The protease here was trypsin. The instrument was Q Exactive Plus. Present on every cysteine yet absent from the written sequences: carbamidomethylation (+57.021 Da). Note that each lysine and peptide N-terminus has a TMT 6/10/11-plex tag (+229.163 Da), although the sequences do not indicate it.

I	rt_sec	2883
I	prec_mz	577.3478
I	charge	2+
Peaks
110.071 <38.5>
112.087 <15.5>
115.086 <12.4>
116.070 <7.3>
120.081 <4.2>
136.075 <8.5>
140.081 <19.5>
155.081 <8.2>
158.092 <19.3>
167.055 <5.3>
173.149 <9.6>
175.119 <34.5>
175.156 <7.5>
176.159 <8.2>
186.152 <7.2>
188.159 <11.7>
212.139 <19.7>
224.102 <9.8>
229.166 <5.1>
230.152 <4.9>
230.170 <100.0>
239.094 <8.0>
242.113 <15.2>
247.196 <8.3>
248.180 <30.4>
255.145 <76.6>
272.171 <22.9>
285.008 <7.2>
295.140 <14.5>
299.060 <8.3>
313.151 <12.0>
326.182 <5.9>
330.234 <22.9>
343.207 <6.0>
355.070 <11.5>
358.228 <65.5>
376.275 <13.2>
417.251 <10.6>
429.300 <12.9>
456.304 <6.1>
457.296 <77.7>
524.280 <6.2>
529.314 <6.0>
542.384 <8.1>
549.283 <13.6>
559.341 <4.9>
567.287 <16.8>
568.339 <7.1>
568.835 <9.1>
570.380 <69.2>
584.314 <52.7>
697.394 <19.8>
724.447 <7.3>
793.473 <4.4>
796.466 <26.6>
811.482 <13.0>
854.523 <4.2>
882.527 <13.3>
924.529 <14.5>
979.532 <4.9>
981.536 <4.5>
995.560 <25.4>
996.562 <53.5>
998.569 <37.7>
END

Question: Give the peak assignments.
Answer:
175.12 y1+
272.17 y2+
343.21 y3+
584.31 y6+
697.39 y7+
796.47 y8+
358.23 b1+
457.30 b2+
570.38 b3+
724.45 b5+
811.48 b6+
882.53 b7+
158.09 y1-NH3+
255.15 y2-NH3+
326.18 y3-NH3+
567.29 y6-NH3+
793.47 b6-H2O+
330.23 a1+
429.30 a2+
542.38 a3+
854.52 a7+
568.34 precursor-H2O++
568.84 precursor-NH3++
155.08 internal PG
224.10 internal PGS-H2O
242.11 internal PGS
313.15 internal PGSA
112.09 immonium R-NH3
230.17 cleaved tag

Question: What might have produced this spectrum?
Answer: QVIPGSAPR
Conf.: confident, 99%
Not ruled out: nothing close

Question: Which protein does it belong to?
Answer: Ig lamda chain variable region (A0A6B9SBN3), residues 40 to 48.

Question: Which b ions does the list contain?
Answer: b1, b2, b3, b5, b6 and b7.